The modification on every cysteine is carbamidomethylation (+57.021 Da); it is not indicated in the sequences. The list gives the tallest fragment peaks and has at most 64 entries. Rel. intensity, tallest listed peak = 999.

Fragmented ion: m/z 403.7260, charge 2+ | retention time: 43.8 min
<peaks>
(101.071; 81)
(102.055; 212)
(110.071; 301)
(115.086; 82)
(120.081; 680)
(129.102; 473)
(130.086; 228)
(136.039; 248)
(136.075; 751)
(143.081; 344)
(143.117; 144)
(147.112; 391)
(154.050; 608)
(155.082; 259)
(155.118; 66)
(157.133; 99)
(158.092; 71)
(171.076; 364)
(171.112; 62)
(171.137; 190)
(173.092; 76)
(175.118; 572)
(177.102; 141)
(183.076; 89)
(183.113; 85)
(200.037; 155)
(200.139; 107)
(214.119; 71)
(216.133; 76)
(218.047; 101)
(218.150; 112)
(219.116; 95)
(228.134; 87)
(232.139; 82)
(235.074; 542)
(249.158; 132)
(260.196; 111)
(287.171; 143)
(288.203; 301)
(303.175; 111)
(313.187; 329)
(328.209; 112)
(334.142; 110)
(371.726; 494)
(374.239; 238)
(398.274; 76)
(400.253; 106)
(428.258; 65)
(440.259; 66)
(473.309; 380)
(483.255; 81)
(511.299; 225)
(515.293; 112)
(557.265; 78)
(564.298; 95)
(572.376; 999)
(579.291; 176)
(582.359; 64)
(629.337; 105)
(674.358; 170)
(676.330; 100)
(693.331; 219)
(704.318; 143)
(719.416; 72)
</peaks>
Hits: {"SM(+15.99)VVNIK": 0.99}
Chemical formula: C34H63N9O11S | Theoretical neutral mass: 805.4368 Da | Error: +0.8 ppm | Intensity explained: 36% | Cleavages seen: 6 of 6 | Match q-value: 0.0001 | Stretches of unproven order: none
Labelled peaks: 129.102 is y1-H2O, 130.086 is y1-NH3, 147.112 is y1, 171.076 is b2-CH4SO, 235.074 is b2, 260.196 is y2, 313.187 is internal VVN, 334.142 is b3, 371.726 is precursor-CH4SO++, 374.239 is y3, 473.309 is y4, 483.255 is b5-CH4SO, 572.376 is y5, 719.416 is y6

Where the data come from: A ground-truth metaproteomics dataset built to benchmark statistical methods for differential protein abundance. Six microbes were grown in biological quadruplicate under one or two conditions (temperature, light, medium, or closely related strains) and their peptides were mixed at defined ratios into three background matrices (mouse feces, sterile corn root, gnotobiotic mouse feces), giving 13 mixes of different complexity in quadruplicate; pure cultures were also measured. Enzyme: trypsin. Which instrument and fragmentation? Orbitrap Exploris 480 and HCD.